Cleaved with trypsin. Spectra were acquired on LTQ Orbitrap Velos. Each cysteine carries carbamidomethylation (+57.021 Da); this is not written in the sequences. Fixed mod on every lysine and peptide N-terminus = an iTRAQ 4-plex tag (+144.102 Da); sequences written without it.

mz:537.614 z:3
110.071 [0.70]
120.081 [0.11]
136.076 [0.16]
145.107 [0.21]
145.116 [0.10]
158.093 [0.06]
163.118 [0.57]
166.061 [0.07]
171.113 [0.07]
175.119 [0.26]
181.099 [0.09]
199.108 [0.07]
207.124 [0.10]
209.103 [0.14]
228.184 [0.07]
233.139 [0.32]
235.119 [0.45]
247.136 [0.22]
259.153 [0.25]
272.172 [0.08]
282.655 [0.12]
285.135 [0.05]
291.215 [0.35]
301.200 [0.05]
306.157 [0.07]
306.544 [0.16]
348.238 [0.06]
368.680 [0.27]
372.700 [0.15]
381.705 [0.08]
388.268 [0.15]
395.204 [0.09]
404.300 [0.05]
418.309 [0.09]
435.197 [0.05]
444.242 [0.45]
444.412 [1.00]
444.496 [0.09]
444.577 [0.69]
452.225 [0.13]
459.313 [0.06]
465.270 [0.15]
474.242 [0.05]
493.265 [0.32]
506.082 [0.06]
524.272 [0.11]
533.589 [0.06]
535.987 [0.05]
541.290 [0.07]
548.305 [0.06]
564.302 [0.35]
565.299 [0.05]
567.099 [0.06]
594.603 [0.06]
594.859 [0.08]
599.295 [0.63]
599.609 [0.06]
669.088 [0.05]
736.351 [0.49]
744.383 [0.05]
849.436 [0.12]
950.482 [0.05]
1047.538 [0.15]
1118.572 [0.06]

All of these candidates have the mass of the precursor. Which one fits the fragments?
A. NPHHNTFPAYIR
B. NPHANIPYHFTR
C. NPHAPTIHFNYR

C

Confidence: near certain
Ions assigned:
175.12 y_1
452.23 y_3
599.30 y_4
736.35 y_5
368.68 y_5++
849.44 y_6
950.48 y_7
1047.54 y_8
524.27 y_8++
1118.57 y_9
259.15 b_1
493.27 b_3
247.14 b_3++
564.30 b_4
282.66 b_4++
381.71 b_6++
158.09 y_1-NH3
435.20 y_3-NH3
372.70 b_6-H2O++
465.27 a_3
171.11 int. PT-CO
181.10 int. PT-H2O
199.11 int. PT
207.12 int. PH-CO
209.10 int. HA
235.12 int. PH
285.14 int. HF
306.16 int. PHA
110.07 imm. H
120.08 imm. F
136.08 imm. Y